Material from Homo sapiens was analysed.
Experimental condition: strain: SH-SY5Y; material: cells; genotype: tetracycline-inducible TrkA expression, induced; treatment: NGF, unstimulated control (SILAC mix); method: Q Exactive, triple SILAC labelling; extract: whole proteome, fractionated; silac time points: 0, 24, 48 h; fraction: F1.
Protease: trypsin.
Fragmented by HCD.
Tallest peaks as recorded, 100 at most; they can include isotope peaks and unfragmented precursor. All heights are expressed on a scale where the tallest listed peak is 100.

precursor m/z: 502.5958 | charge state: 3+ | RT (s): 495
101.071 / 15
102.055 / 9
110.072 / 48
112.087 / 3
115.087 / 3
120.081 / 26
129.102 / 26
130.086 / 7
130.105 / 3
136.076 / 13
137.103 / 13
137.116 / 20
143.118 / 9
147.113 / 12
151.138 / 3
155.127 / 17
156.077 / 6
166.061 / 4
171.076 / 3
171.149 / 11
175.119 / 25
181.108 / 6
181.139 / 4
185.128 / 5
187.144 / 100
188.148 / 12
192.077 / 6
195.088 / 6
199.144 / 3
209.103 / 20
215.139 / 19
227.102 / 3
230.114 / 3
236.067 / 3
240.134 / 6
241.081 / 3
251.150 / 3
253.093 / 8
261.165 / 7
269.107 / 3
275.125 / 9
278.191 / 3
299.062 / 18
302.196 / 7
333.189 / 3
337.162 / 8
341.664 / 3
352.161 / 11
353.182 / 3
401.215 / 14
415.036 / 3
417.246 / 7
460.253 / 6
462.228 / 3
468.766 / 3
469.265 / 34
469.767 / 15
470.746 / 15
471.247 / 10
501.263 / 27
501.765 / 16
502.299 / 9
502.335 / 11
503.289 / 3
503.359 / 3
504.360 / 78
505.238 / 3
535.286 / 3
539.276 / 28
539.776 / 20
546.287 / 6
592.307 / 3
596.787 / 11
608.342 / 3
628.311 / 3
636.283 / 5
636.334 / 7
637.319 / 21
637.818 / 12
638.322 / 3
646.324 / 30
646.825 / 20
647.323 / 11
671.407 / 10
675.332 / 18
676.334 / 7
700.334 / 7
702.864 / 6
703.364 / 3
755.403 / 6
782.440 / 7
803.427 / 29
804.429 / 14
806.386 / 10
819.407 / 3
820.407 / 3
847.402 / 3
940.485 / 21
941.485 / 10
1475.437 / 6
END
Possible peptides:
1. TLVDHHKEELER [0.99]
Formula: C64H104N20O22
Calculated monoisotopic mass: 1504.7634 Da
Error: +1.4 ppm
Explained intensity: 46%
Bond coverage: 10 of 11
From protein: Probable JmjC domain-containing histone demethylation protein 2C (JMJD1C, Q15652)
Protein positions: 949-960
Taxon: Homo sapiens
Order not fixed by the main ion series: L10-E11
Matched peaks: imm. E 102.055, imm. H 110.072, imm. R-NH3 112.087, y1 175.119, a2 187.144, a2 isotope 188.148, b2 215.139, int(VDH) 352.161, y3 417.246, y7-NH3++ 462.228, y7++ 470.746, y7++ isotope 471.247, y8++ 539.276, y8++ isotope 539.776, y4 546.287, y9++ 596.787, y10-H2O++ 637.319, y10-H2O++ isotope 637.818, y10-H2O++ 2nd isotope 638.322, y10++ 646.324, y10++ isotope 646.825, y10++ 2nd isotope 647.323, y5 675.332, y5 isotope 676.334, y11++ 702.864, y11++ isotope 703.364, y6 803.427, y6 isotope 804.429, y7 940.485, y7 isotope 941.485